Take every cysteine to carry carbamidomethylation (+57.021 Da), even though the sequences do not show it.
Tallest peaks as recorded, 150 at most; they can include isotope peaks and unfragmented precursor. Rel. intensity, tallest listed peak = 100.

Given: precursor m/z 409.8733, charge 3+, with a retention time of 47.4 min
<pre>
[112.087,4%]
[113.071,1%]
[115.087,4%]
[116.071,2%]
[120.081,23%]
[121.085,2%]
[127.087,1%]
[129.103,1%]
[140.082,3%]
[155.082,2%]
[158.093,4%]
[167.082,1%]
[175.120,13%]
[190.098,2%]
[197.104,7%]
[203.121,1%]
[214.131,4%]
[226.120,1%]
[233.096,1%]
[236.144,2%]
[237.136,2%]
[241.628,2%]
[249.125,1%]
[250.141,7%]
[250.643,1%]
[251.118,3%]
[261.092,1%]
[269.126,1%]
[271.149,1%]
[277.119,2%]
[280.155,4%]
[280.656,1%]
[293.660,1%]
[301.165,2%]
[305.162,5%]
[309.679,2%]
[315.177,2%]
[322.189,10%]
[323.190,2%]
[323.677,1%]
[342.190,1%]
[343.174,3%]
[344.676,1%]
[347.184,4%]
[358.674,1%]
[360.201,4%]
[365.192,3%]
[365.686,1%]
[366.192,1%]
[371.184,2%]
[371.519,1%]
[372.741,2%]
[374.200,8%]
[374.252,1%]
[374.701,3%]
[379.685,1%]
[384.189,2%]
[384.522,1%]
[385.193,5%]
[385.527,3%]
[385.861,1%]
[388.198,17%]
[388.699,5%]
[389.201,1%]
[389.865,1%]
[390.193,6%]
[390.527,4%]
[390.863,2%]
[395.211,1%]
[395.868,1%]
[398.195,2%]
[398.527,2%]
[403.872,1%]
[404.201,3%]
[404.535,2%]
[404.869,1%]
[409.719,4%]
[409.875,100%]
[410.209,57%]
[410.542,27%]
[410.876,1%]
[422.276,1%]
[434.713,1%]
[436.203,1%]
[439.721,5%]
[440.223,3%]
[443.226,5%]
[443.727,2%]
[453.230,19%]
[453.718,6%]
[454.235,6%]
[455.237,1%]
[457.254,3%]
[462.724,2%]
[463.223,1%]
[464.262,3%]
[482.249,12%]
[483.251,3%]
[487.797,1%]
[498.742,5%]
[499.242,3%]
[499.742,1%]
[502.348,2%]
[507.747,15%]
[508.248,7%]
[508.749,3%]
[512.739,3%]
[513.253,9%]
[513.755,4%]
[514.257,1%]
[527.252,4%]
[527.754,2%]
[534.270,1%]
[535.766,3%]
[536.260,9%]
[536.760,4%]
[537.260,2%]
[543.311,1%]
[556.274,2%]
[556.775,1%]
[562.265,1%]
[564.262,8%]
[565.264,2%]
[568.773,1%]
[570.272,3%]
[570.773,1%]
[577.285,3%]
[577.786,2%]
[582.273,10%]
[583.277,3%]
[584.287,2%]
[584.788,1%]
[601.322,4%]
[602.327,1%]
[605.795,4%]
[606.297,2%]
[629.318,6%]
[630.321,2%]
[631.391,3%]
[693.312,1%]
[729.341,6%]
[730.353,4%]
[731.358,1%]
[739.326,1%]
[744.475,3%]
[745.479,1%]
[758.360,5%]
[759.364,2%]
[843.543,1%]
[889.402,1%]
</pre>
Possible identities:
1. GRERFEMFR (99%)
Mods: none; Molecular formula: C53H82N18O14S; Theoretical neutral mass: 1226.5979 Da; Share of listed intensity explained: 70%; Cleavages seen: 7 of 8; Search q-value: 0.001; Source protein: Cellular tumor antigen p53 (TP53, P04637); Protein positions: 334-342; Organism: Homo sapiens; Order taken from the database: G1-R2
Assignments:
175.120  y1
322.189  y2
453.230  y3
582.273  y4
729.341  y5
443.226  y6 2+
507.747  y7 2+
214.131  b2
343.174  b3
250.141  b4 2+
323.677  b5 2+
388.198  b6 2+
453.718  b7 2+
527.252  b8 2+
158.093  y1-NH3
305.162  y2-NH3
436.203  y3-NH3
564.262  y4-H2O
434.713  y6-NH3 2+
498.742  y7-H2O 2+
577.285  y8-NH3 2+
197.104  b2-NH3
482.249  b4-NH3
241.628  b4-NH3 2+
629.318  b5-NH3
758.360  b6-NH3
379.685  b6-NH3 2+
889.402  b7-NH3
315.177  a3
403.872  precursor-H2O 3+
404.201  precursor-NH3 3+
409.875  precursor 3+
233.096  int. EM-CO
249.125  int. FE-CO
261.092  int. EM
277.119  int. FE
562.265  int. ERFE
112.087  Imm-R-NH3
120.081  Imm-F
121.085  Imm-F iso1
250.643  b4 2+ iso1
323.190  y2 iso1
388.699  b6 2+ iso1
389.201  b6 2+ iso2
404.535  precursor-NH3 3+ iso1
404.869  precursor-NH3 3+ iso2
410.209  precursor 3+ iso1
410.542  precursor 3+ iso2
410.876  precursor 3+ iso3
443.727  y6 2+ iso1
454.235  y3 iso1
455.237  y3 iso2
483.251  b4-NH3 iso1
499.242  y7-H2O 2+ iso1
499.742  y7-H2O 2+ iso2
508.248  y7 2+ iso1
508.749  y7 2+ iso2
527.754  b8 2+ iso1
565.264  y4-H2O iso1
577.786  y8-NH3 2+ iso1
583.277  y4 iso1
630.321  b5-NH3 iso1
759.364  b6-NH3 iso1

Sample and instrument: Derived from Homo sapiens. Sample details: material: recombinant acetylated p53 with Sirt1; genotype: p53 wild type (tetrameric), acetylated by p300; treatment: Sirt1 deacetylation with NAD+; time: 0 min after Sirt1 addition; extract: ArgC digest. Ion dissociation was performed by HCD.